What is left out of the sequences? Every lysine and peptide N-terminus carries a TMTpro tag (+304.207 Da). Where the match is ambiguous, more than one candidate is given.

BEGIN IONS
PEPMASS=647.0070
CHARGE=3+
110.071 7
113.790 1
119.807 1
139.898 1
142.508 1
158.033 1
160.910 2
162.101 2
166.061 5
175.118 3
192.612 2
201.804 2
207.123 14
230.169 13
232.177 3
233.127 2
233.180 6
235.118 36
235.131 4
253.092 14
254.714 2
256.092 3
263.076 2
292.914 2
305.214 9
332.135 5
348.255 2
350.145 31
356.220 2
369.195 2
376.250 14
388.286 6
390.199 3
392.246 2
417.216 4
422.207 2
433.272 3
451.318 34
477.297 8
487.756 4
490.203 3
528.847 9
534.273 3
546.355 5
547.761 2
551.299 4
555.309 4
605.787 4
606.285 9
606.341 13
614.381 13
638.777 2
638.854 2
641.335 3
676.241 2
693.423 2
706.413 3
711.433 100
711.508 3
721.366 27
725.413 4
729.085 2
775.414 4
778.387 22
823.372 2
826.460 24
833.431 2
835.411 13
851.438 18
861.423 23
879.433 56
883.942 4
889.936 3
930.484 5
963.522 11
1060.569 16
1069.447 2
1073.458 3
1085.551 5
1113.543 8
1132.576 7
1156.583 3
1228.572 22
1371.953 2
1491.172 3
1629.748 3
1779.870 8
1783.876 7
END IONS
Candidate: ATEDGTPHDPYK (99%)
Theoretical neutral mass: 1937.9980 Da
Precursor mass error: +0.6 ppm
Intensity explained: 71%
Protein match: Oxysterol-binding protein 1 (Osbp, Q3B7Z2)
Protein positions: 755-766
Protein's organism: Mus musculus
Observed mass: 1937.999 Da
Assignments: 110.071: imm(H) | 207.123: internal-PH-CO | 235.118: internal-PH | 253.092: internal-HD | 305.214: tag ion | 348.255: a1 | 350.145: internal-PHD | 356.220: y3²⁺ | 376.250: b1 | 451.318: y1 | 477.297: b2 | 605.787: b9-H2O²⁺ | 606.341: b3 | 614.381: y2 | 693.423: y3-H2O | 711.433: y3 | 721.366: b4 | 778.387: b5 | 826.460: y4 | 851.438: a6 | 861.423: b6-H2O | 879.433: b6 | 963.522: y5 | 1060.569: y6 | 1085.551: a8 | 1113.543: b8 | 1228.572: b9

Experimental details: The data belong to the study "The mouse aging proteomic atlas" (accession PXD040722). Species of origin: Mus musculus. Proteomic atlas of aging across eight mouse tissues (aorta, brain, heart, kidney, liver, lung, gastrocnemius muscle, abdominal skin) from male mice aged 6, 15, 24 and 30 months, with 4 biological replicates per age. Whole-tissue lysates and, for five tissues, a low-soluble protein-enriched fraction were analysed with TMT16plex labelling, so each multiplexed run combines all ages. Conditions of this sample: strain: C57BL/6J; genotype: wild type; mixed in run: ages 6, 15, 24 and 30 months. Proteins were digested with trypsin. The measurements were made on Orbitrap Fusion Lumos.